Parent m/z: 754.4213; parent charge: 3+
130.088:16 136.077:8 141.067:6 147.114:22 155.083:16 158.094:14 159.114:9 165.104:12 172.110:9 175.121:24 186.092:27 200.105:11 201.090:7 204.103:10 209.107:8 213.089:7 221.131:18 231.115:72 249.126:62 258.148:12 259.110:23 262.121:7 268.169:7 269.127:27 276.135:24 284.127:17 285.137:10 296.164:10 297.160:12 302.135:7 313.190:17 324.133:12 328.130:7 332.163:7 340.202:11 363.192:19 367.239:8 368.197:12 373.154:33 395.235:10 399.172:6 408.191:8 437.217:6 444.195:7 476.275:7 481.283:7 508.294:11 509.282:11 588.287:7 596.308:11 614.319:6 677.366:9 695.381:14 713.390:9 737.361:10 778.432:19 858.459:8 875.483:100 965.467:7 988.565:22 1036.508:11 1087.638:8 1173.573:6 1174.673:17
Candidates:
1) QALVDSVFQVSVLPGNVGYLR, 99%
Modified residues: none
Elemental formula: C103H165N27O30
Mass error: +9.1 ppm
Bond coverage: 11 of 20
Taxon: Homo sapiens
Order not shown by the fragments: Q1-A2, V4-S6, F8-V10, G15-V17, G18-L20
Peak assignments:
y1 175.121
y4 508.294
y7 778.432
y8 875.483
y9 988.565
y10 1087.638
y11 1174.673
b2 200.105
b3 313.190
b6 614.319
b7 713.390
y1-NH3 158.094
y8-NH3 858.459
b3-NH3 296.164
b4-NH3 395.235
b5-H2O 509.282
b6-H2O 596.308
b7-H2O 695.381
a2 172.110
int(LPG) 268.169
int(PGN) 269.127
int(VLPG) 367.239
int(PGNV) 368.197
int(PGNVGY) 588.287
Imm-Y 136.077

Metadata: Source organism: Homo sapiens. Experimental condition: material: aqueous humor; method: label-free shotgun LC-MS/MS, Q Exactive. Peptides were produced with trypsin as the protease. Fragmentation method: HCD.